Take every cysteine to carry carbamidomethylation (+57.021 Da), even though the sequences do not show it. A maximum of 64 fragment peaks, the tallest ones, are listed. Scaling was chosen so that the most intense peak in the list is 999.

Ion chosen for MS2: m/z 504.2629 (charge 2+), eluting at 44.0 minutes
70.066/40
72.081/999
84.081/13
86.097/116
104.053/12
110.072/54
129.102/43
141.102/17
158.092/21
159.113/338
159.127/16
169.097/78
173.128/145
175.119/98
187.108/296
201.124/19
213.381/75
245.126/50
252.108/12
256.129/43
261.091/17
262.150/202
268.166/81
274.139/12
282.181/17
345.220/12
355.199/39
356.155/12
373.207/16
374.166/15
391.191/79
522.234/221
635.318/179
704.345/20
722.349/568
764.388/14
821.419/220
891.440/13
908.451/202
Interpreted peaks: 175.119 = y1, 262.150 = y2, 391.191 = y3, 522.234 = y4, 635.318 = y5, 722.349 = y6, 821.419 = y7, 908.451 = y8, 187.108 = b2, 373.207 = b4, 158.092 = y1-17, 245.126 = y2-17, 374.166 = y3-17, 704.345 = y6-18, 169.097 = b2-18, 268.166 = b3-18, 355.199 = b4-18, 159.113 = a2, 173.128 = internal-SI-28, 201.124 = internal-SI, 256.129 = internal-SVS-18, 261.091 = internal-ME, 274.139 = internal-SVS, 72.081 = immonium V, 86.097 = immonium L/I, 104.053 = immonium M
Suggested sequence: VSVSIMESR (99%)
Modified residues: none; Molecular formula: C41H74N12O15S; Precursor error: -0.5 ppm; Share of listed intensity explained: 92%; Source protein: Uncharacterized protein (DPMN_117771, A0A9D4JPL9); Species: Dreissena polymorpha; Precursor neutral mass: 1006.511 Da; Order not fixed by the main ion series: none

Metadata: The sample was taken from Dreissena polymorpha. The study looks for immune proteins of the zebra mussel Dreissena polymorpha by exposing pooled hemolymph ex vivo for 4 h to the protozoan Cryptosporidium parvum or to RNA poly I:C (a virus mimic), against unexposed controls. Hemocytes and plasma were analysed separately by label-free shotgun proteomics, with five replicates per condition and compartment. The protease here was trypsin. Source instrument: Q Exactive HF.